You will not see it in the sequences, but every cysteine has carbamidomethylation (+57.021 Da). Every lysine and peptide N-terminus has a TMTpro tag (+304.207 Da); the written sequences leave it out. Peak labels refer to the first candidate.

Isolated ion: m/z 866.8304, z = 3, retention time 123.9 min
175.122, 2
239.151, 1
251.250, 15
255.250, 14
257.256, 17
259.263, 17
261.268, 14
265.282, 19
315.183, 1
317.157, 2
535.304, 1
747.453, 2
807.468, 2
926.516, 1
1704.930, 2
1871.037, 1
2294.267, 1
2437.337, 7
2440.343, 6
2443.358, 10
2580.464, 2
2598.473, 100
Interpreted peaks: precursor (2598.47) | y_13 (1704.93) | y_1 (175.12) | b_4 (747.45) | b_9 2+ (807.47) | b_2 (535.30) | b_11 (1871.04) | y_14 2+ (926.52)
Assignment: TEIVFTGEKEQLAQAVAR
How sure: 0.90
Modifications: only the fixed ones; Chemical formula: C103[13C]14H194N26[15N]4O35; Mass error: +0.8 ppm; Backbone bonds with an ion: 6 of 17; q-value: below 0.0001; Protein: Vigilin (Hdlbp, G3H4V0); Organism: Cricetulus griseus; Measured neutral mass: 2597.469 Da; Order not shown by the fragments: T1-E2, I3-V4, T6-K9, E10-Q11, L12-A17

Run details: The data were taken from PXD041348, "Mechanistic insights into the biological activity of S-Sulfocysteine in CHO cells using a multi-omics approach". The sample under study is from Cricetulus griseus. Experimental condition: run type: fraction series; strain: CHO-K1 GS; material: cells; extract: tryptic peptides, high pH reversed-phase fraction; fraction: fraction 3. The peptides come from proteins digested with trypsin. Instrument: timsTOF Pro.